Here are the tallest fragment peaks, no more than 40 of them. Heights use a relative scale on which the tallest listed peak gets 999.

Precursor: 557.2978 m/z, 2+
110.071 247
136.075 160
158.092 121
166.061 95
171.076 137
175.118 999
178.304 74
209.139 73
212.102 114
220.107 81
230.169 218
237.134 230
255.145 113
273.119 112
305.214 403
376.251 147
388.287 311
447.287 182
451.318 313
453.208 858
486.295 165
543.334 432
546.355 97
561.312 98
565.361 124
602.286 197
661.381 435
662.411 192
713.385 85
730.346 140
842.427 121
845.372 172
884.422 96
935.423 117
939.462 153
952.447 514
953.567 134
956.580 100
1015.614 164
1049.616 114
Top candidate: (tmtpro)-AAVDYDR
P(correct): 95%
Modified residues: a TMTpro tag on the N-terminus
Formula: C42[13C]7H77N11[15N]2O16
Calculated monoisotopic mass: 1112.5787 Da
Mass error: +2.1 ppm
Explained intensity: 41%
Bonds covered: 5 of 6
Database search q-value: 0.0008
Precursor neutral mass: 1112.581 Da
Order not fixed by the main ion series: Y5-D6
Peak assignments:
  175.118 y1 +R
  453.208 y3 +YD
  376.251 b1 +(tmtpro)-A
  447.287 b2 +A
  546.355 b3 +V
  661.381 b4 +D
  158.092 y1-NH3
  273.119 y2-NH3
  136.075 Y immonium
  305.214 intact tag

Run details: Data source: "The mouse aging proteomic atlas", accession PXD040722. organism=Mus musculus. The sample: strain: C57BL/6J; genotype: wild type; mixed in run: ages 6, 15, 24 and 30 months. The sample was digested using trypsin. Spectra were acquired on Orbitrap Fusion Lumos.